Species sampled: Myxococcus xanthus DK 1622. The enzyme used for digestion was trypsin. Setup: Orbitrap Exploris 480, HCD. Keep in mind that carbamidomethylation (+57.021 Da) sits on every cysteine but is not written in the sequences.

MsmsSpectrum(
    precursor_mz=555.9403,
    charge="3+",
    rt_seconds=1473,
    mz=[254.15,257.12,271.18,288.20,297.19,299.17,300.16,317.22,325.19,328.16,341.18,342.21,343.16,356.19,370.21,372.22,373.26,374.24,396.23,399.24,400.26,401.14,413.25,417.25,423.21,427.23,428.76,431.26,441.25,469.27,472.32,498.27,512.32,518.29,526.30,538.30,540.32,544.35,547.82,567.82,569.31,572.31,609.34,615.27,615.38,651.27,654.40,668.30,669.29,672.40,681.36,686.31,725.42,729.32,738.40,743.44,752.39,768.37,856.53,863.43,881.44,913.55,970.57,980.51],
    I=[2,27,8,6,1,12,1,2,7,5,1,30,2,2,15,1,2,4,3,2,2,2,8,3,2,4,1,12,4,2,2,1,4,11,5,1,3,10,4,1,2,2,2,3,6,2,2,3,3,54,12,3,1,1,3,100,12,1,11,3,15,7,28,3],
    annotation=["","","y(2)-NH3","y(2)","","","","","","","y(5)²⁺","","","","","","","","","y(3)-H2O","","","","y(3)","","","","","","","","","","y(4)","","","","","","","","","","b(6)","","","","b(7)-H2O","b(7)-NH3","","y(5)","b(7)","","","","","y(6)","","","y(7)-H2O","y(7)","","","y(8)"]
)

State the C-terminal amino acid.
R (arginine).

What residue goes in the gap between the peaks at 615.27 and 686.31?
The spacing comes out at 71.04. That corresponds to alanine (A), residue mass 71.04.

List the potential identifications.
TINGNDAVEAYTELR
ID confidence: near certain
Apparently also in the isolation window: AAGGIAGALGGIGK (2+), giving b(4) at 257.12, y(3) at 317.22, b(5) at 370.21, y(4) at 374.24, y(5) at 431.26, b(6) at 441.25, b(7) at 498.27, y(6) at 544.35, y(7) at 615.38, y(8) at 672.40, y(9) at 743.44, y(10) at 856.53, y(11) at 913.55, y(12) at 970.57